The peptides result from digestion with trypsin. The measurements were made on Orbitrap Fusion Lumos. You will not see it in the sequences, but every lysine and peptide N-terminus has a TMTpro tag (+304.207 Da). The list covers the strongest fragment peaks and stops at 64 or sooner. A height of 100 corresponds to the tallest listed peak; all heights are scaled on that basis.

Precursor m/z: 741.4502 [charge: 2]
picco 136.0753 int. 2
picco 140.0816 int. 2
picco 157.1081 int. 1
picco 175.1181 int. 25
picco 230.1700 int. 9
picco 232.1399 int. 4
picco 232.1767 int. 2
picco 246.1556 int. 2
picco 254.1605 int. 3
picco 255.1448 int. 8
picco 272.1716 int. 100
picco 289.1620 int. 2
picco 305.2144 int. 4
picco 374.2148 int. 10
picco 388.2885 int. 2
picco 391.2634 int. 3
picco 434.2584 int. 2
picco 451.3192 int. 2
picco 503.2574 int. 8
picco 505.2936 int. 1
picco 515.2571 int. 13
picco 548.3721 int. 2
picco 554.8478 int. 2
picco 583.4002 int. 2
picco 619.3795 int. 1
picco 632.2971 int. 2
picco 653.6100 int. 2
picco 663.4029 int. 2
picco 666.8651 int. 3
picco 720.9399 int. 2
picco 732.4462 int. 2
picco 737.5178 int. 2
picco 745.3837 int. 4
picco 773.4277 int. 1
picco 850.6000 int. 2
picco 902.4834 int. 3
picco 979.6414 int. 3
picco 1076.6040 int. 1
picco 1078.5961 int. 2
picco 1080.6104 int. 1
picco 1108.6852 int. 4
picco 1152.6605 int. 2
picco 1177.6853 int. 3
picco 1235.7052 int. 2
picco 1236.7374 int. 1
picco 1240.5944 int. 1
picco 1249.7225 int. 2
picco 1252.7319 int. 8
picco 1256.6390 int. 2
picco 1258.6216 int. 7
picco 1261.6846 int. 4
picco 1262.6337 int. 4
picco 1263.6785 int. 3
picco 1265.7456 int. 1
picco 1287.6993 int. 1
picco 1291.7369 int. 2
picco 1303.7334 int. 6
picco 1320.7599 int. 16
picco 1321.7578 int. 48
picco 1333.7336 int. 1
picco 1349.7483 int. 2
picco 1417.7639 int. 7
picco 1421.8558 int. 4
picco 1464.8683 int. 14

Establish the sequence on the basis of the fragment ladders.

For the precursor at m/z 741.4502 in charge state 2+, the neutral mass is 1480.886 Da.

Stepping through the y ions from the C-terminus, beginning from water plus a proton (19.018):
y1 175.1181: +156.1003 = R
y2 246.1556: +71.0375 = A
y3 374.2148: +128.0592 = Q
y4 503.2574: +129.0426 = E
y5 632.2971: +129.0397 = E
y6 745.3837: +113.0866 = L/I
Last y -> MH+ (whole peptide): 736.51 = K(+304.21) with the terminal +304.21

Start at 1.007 (a proton) and follow the b series from the N-terminus:
b1 737.5178: +736.5105 = K(+304.21) with the terminal +304.21
b2 850.6000: +113.0822 = L/I
b3 979.6414: +129.0414 = E
b4 1108.6852: +129.0438 = E
b5 1236.7374: +128.0522 = Q
The gap from the last b ion to the whole peptide (MH+, less water) is 227.15, which corresponds to a mass that would fit A + R, or L/I + N, or Q + V

The matched peptide reads KLEEQAR and has a calculated mass of 1480.886 Da. The masses do not tell L from I, so that choice is not read from the ladders.

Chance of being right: 99%
Annotation: 157.1081 (y1-H2O); 175.1181 (y1); 246.1556 (y2); 305.2144 (cleaved tag); 374.2148 (y3); 503.2574 (y4); 554.8478 (b4²⁺); 632.2971 (y5); 732.4462 (prec-H2O²⁺); 737.5178 (b1); 745.3837 (y6); 850.6000 (b2); 979.6414 (b3); 1108.6852 (b4); 1236.7374 (b5)